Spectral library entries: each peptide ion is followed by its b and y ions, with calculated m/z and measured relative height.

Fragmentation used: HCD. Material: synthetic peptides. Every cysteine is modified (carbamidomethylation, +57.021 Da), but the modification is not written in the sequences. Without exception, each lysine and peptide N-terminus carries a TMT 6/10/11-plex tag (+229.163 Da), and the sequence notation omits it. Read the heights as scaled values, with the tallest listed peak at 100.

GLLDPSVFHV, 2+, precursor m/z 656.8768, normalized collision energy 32
255.15 63 y2
400.28 6 b2
402.21 19 y3
501.28 3 y4
513.36 6 b3
598.34 22 b9++
628.39 100 b4
685.37 30 y6
812.47 17 b6
911.54 36 b7
1058.61 42 b8

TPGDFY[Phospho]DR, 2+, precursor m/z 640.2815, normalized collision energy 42
175.12 100 y1
290.15 7 y2
331.22 62 b1
475.18 3 y7++
485.29 4 b3
533.18 4 y3
600.32 44 b4
680.24 34 y4
747.39 8 b5
795.27 4 y5
852.29 7 y6
949.35 24 y7
1105.44 3 b7

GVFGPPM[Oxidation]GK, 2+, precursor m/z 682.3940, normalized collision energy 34
287.19 41 b1
339.20 4 y4++
376.28 13 y1
386.26 100 b2
387.72 21 y5++
416.23 3 y6++
433.30 25 y2
489.77 2 y7++
533.33 60 b3
580.33 1 y3
590.35 66 b4
677.39 7 y4
687.40 6 b5
774.44 12 y5
831.46 11 y6
931.49 1 b7
978.53 8 y7
1077.60 1 y8

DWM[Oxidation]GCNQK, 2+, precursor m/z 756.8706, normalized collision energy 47
345.20 100 b1
376.28 24 y1
504.33 6 y2
531.28 18 b2
618.38 10 y3
678.31 1 b3
778.41 3 y4
835.43 7 y5

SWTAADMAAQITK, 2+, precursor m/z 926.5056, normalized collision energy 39
317.20 100 b1
376.28 78 y1
477.32 93 y2
503.28 49 b2
590.41 37 y3
604.33 56 b3
675.37 42 b4
718.47 23 y4
746.40 22 b5
789.50 25 y5
860.54 15 y6
861.43 87 b6
991.58 21 y7
1063.51 26 b8
1106.61 11 y8
1134.55 20 b9
1177.64 10 y9
1248.68 8 y10
1262.60 16 b10
1349.73 7 y11
1375.69 4 b11
1476.74 1 b12
1535.81 3 y12

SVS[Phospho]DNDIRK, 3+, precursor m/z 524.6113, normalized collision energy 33
266.69 2 y2++
317.20 1 b1
323.23 100 y3++
376.28 4 y1
416.27 1 b2
437.77 22 y5++
495.28 4 y6++
698.30 1 b4
927.37 2 b6

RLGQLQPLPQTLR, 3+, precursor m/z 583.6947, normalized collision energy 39
175.12 26 y1
193.64 4 b1++
278.69 5 b3++
288.20 4 y2
307.68 14 y5++
342.72 20 b4++
386.27 4 b1
389.25 5 y3
399.26 18 b5++
412.75 1 y7++
463.29 100 b6++
511.82 31 b7++
517.31 6 y4
556.38 7 b3
568.36 33 b8++
614.36 74 y5
616.89 1 b9++
680.92 8 b10++
684.44 8 b4
727.45 7 y6
731.44 2 b11++
787.98 2 b12++
797.52 11 b5
824.50 56 y7
925.58 10 b6
952.56 4 y8
1065.64 1 y9
1135.71 3 b8